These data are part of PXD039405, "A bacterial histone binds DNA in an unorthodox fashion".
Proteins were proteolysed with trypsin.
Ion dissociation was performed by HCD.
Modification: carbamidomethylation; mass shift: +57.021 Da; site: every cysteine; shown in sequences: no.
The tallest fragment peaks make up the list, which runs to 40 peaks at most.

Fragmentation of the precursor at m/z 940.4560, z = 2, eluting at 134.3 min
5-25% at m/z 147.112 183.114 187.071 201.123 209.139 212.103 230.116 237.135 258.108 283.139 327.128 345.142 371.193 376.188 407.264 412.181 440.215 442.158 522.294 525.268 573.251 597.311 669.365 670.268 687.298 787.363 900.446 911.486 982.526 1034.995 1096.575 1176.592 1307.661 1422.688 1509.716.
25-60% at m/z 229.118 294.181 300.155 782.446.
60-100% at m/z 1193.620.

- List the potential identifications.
  LDAASDNPNAELFDIFK, probability 0.99

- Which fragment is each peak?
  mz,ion
147.112,y1
294.181,y2
407.264,y3
522.294,y4
669.365,y5
782.446,y6
911.486,y7
982.526,y8
1096.575,y9
1193.620,y10
597.311,y10^2
1307.661,y11
1422.688,y12
1509.716,y13
229.118,b2
300.155,b3
371.193,b4
573.251,b6
687.298,b7
1176.592,y10-17
440.215,b5-18
670.268,b7-17
201.123,a2
187.071,internal DA
212.103,internal NP
258.108,internal DAA
283.139,internal PNA
327.128,internal DNP
345.142,internal DAAS
376.188,internal LFD
412.181,internal PNAE
525.268,internal PNAEL

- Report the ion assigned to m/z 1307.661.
  Identity of m/z 1307.661: y11 - the last 11 residues (NPNAELFDIFK), charge 1+.